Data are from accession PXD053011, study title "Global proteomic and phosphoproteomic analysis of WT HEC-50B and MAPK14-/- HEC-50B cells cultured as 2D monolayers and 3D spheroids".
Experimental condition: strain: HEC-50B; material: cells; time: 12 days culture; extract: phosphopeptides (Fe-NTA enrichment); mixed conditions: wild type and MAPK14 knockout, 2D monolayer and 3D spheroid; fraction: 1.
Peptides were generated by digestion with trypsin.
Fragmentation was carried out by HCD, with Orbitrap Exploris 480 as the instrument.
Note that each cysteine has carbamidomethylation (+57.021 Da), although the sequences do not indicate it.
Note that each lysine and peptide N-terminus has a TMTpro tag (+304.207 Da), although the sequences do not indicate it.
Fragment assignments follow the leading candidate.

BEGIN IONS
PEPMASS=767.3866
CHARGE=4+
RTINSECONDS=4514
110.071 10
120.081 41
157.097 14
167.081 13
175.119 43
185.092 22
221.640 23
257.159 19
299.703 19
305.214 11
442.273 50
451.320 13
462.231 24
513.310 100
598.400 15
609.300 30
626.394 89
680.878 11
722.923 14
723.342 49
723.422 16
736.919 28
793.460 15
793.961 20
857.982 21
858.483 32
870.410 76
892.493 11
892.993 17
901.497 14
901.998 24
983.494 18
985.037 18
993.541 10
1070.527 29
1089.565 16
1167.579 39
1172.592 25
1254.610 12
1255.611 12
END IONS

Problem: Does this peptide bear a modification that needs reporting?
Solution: Yes, specifically phosphorylation on S5.

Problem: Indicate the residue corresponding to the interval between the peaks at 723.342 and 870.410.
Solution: Measured gap 147.068 versus residue mass 147.068: a match to phenylalanine (F).

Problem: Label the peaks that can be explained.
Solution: 110.071 [imm H], 120.081 [imm F], 157.097 [internal SP-CO], 167.081 [internal SP-H2O], 175.119 [y1+], 185.092 [internal SP], 221.640 [b1++], 257.159 [b2++], 305.214 [cleaved tag], 442.273 [b1+], 462.231 [y4+], 513.310 [b2+], 598.400 [a3+], 609.300 [y5+], 626.394 [b3+], 723.342 [y6+], 736.919 [b12-H3PO4++], 793.460 [b13-H3PO4++], 793.961 [b13-H3PO4++ M+1], 857.982 [b14-H3PO4++], 858.483 [b14-H3PO4++ M+1], 870.410 [y7+], 901.497 [b15-H3PO4++], 901.998 [b15-H3PO4++ M+1], 983.494 [y8+], 993.541 [b17-H3PO4++], 1070.527 [y9+], 1167.579 [y10+], 1254.610 [y11+], 1255.611 [y11+ M+1]

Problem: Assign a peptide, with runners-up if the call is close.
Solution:
- HAIPS(+79.97)AERGPGLLESPSIFNFTADR, probability 99%

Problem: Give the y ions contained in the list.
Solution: y1, y4, y5, y6, y7, y8, y9, y10 and y11.